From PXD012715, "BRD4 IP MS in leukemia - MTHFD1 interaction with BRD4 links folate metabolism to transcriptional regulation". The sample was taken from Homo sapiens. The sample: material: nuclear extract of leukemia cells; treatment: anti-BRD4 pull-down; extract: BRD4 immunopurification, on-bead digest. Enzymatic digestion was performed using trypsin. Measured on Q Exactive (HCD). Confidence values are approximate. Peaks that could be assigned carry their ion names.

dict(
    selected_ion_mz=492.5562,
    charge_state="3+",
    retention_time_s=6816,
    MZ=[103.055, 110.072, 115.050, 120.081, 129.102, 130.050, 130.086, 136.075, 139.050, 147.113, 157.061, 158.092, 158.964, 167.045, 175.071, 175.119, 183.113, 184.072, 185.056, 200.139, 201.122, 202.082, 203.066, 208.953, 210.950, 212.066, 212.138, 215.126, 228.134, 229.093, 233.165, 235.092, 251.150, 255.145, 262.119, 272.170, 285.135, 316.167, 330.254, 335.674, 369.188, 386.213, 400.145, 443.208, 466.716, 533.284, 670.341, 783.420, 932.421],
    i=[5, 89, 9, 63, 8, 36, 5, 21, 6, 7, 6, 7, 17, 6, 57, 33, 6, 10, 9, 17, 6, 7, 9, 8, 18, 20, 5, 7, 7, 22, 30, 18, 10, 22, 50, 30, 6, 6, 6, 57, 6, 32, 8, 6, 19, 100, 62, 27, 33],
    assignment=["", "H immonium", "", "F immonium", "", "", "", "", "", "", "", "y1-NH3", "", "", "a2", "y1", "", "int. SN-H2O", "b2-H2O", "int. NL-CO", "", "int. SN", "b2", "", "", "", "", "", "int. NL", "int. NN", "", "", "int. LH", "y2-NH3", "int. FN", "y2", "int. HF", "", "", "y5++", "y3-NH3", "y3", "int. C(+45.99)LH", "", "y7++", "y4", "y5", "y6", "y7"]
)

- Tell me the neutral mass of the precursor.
  Using (m/z − 1.00728) × 3, the mass is 1474.647 Da.

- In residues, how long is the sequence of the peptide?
  The peptide is 12 residues long.

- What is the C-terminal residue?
  The residue is arginine (R).

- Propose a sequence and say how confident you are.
  DSNNLC(+45.99)LHFNPR (0.99)

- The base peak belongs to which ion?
  The m/z 533.284 peak is y4, meaning the last 4 residues (FNPR), charge 1+.

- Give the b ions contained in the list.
  b2.

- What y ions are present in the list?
  y1, y2, y3, y4, y5, y6 and y7.

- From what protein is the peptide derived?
  Galectin-1 (LGALS1, P09382), residues 38 to 49.